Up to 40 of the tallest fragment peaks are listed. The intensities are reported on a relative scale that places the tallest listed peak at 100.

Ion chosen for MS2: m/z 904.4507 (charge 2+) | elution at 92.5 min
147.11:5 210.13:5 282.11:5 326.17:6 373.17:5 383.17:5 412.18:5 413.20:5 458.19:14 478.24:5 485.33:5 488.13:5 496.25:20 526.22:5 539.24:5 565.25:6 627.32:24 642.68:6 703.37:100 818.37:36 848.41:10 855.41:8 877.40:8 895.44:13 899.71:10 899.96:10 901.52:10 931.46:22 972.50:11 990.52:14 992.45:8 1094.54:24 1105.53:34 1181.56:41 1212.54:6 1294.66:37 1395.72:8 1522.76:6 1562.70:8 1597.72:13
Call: LPDSTLSYLDPSTGDVK, probability 99%
Bonds covered: 10 of 16
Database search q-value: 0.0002
From protein: Peroxiredoxin-2E, chloroplastic (PRXIIE, Q949U7)
Residues: 79-95
Protein's organism: Arabidopsis thaliana
Measured neutral mass: 1806.887 Da
Peak identities: 147.11 is y1, 326.17 is b3, 373.17 is int. TGDV, 413.20 is b4, 458.19 is int. PSTGD, 496.25 is b5-H2O, 703.37 is y7, 895.44 is prec-H2O^2, 931.46 is y9, 972.50 is b9-H2O, 990.52 is b9, 1094.54 is y10, 1105.53 is b10, 1181.56 is y11, 1294.66 is y12, 1395.72 is y13, 1562.70 is b15

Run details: The origin of the sample is Arabidopsis thaliana. Phosphopeptide-enriched protein digests from Arabidopsis plants analysed by LC-MS/MS on a TripleTOF 5600. Proteolysis was carried out with trypsin. Which instrument? TripleTOF 5600.